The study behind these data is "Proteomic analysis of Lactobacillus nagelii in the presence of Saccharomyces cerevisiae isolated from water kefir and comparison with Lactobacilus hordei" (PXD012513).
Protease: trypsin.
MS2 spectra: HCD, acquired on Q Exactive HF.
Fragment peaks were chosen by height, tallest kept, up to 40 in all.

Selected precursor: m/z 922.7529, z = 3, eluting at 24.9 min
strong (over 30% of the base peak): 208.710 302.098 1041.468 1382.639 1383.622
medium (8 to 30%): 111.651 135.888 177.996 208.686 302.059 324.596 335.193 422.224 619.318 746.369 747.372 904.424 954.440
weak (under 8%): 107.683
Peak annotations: 335.193 -> y3, 422.224 -> y4, 954.440 -> y9, 1041.468 -> y10, 746.369 -> b8, 1383.622 -> p++
Proposed peptide: KVSGSADTSATTTSSDTQSSTNTESSTK - 60%
Observed mass: 2765.237 Da